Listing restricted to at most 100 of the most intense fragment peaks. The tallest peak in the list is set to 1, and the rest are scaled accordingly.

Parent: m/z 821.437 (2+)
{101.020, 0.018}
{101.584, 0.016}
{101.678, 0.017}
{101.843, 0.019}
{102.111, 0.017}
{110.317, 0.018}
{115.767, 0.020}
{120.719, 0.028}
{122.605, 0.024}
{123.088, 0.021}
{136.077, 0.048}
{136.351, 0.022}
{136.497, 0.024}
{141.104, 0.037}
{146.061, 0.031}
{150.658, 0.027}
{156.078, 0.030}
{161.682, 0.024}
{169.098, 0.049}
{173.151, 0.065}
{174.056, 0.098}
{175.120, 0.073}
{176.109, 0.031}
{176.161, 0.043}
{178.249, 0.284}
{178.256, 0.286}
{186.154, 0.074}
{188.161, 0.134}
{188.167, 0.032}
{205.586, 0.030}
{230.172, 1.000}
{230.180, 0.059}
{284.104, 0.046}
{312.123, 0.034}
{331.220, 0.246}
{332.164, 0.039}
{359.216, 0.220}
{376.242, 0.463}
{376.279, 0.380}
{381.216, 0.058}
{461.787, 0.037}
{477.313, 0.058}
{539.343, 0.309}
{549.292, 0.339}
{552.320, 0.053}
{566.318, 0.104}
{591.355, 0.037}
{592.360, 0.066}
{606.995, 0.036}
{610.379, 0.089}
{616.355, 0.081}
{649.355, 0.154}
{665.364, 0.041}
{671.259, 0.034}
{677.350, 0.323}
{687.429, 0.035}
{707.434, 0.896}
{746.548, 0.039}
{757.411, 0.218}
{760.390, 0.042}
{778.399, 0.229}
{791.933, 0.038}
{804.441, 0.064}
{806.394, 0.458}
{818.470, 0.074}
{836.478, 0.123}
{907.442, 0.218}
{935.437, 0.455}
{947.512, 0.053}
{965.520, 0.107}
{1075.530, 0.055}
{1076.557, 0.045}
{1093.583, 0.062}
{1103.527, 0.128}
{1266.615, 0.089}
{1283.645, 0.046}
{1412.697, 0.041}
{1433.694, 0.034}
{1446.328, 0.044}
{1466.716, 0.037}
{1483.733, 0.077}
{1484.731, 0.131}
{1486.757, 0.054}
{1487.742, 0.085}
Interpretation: [TMT6plex]-EW[Trp->Kynurenin]QEEPAYK[TMT6plex]
Estimated probability: 90%
Alternative assignments: none
Elemental formula: C69[13C]8H114N14[15N]2O23
Monoisotopic mass: 1640.8452 Da
Matched intensity: 62%
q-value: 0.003
Organism: Desulfitobacterium hafniense
Observed mass: 1640.859 Da
Stretches of unproven order: none
Peak labels: [(376.28, "y1"), (539.34, "y2"), (610.38, "y3"), (707.43, "y4"), (836.48, "y5"), (965.52, "y6"), (1093.58, "y7"), (1283.65, "y8"), (359.22, "b1"), (549.29, "b2"), (677.35, "b3"), (806.39, "b4"), (935.44, "b5"), (1103.53, "b7"), (818.47, "y5-H2O"), (947.51, "y6-H2O"), (1076.56, "y7-NH3"), (331.22, "a1"), (649.36, "a3"), (778.40, "a4"), (907.44, "a5"), (1075.53, "a7"), (141.10, "internal PA-CO"), (169.10, "internal PA"), (332.16, "internal PAY"), (136.08, "Y immonium"), (230.17, "whole tag")]

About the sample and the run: The sample under study is from Desulfitobacterium hafniense DCB-2. Experimental condition: strain: DCB-2; material: cells; extract: OFF-Gel peptide fraction; fraction: 01. The proteins had been digested by trypsin. For these measurements the instrument was Orbitrap Fusion Lumos and fragmentation was done by HCD.